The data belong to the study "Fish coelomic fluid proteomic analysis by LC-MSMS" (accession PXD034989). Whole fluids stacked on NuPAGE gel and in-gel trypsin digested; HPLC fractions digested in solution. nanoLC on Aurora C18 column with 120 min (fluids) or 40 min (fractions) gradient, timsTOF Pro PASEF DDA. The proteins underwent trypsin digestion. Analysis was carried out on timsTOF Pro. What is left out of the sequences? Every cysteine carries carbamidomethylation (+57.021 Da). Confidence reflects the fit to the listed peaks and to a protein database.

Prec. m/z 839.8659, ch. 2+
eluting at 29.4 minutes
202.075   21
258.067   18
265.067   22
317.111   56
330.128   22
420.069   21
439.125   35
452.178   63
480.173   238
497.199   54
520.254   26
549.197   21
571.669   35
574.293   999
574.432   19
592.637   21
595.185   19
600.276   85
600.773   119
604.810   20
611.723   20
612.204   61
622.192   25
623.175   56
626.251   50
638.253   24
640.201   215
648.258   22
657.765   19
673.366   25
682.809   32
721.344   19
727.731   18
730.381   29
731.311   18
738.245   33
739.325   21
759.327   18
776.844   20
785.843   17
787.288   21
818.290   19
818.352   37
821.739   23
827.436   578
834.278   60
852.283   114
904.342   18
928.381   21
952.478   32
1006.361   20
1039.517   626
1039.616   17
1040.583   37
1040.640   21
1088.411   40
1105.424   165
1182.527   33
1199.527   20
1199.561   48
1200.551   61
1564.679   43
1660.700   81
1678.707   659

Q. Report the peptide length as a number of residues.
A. The peptide is 16 residues long.

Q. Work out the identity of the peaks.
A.
  317.111 b3
  439.125 internal-DYC
  452.178 a4
  480.173 b4
  520.254 y11²⁺
  574.293 y6
  600.276 y12²⁺
  600.773 y12²⁺ isotope
  612.204 a5
  622.192 b5-H2O
  623.175 b5-NH3
  640.201 b5
  673.366 y7
  730.381 y8
  739.325 y14²⁺
  827.436 y9
  834.278 b7-H2O
  852.283 b7
  1006.361 b9
  1039.517 y11
  1088.411 b10-NH3
  1105.424 b10
  1182.527 y12-NH3
  1199.561 y12
  1564.679 y15
  1678.707 precursor

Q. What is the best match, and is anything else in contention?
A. NSDYCPDPGVPAGSSR - 90%

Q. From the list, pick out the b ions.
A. b3, b4, b5, b7, b9 and b10.

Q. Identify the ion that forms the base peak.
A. The identity of the m/z 574.293 peak is y6: the last 6 residues (PAGSSR), charge 1+.